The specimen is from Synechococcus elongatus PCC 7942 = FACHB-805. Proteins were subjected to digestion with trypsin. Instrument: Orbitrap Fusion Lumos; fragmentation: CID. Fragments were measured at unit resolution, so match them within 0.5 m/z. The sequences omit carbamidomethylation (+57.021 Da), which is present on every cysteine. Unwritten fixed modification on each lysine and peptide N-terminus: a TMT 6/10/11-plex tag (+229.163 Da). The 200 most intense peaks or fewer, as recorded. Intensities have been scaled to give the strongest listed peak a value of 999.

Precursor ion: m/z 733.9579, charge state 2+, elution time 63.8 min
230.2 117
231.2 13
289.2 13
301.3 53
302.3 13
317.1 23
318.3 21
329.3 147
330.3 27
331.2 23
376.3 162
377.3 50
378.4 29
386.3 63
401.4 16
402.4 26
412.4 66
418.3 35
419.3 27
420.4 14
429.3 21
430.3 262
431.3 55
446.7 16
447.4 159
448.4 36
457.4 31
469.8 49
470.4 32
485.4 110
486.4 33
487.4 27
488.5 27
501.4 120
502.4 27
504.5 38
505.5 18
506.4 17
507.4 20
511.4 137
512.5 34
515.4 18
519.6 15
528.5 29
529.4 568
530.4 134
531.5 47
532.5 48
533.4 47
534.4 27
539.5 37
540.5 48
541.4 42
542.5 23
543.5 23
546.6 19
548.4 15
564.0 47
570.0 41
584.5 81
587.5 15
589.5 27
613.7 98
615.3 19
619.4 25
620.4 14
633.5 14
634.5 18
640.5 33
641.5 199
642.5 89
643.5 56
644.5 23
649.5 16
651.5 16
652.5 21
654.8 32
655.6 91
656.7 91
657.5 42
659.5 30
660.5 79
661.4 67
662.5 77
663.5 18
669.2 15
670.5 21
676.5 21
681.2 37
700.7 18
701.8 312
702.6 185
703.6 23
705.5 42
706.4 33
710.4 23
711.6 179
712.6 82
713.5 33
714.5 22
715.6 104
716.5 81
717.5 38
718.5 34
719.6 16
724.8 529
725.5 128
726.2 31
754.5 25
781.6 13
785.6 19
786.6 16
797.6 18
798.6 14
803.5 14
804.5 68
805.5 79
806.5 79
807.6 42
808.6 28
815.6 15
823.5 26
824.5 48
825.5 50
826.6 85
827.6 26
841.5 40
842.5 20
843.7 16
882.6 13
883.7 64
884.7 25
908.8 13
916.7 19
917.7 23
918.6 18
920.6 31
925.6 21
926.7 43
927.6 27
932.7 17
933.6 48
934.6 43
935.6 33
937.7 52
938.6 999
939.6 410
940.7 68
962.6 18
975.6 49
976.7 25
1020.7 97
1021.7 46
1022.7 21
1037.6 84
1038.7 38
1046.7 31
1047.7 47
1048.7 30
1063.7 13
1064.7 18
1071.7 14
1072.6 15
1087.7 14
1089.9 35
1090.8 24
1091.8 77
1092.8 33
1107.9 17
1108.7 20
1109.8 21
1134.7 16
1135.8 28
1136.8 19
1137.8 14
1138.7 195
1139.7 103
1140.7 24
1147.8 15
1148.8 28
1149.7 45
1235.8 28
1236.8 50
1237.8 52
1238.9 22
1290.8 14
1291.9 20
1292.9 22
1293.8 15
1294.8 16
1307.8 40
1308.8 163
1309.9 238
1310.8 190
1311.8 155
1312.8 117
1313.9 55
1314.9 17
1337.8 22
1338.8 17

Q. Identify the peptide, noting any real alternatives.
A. VTVPSLGHAK (0.99)

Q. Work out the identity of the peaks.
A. y1 376.3, y2 447.4, y3 584.5, y4 641.5, y5 754.5, y6 841.5, y7 938.6, y8 1037.6, y9 1138.7, b1 329.3, b2 430.3, b3 529.4, b6 826.6, b7 883.7, b8 1020.7, y2-H2O 429.3, y6-H2O 823.5, y6-NH3 824.5, y7-H2O 920.6, b2-H2O 412.4, b3-H2O 511.4, a1 301.3, a2 402.4, a3 501.4, prec-H2O²⁺ 724.8, y1 13C 377.3, b2 13C 431.3, y2 13C 448.4, b3-H2O 13C 512.5, b3 13C 530.4, y4 13C 642.5, b6 13C 827.6, y6 13C 842.5, b7 13C 884.7, y7 13C 939.6, b8 13C 1021.7, y8 13C 1038.7, y9 13C 1139.7

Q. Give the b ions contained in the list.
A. b1, b2, b3, b6, b7 and b8.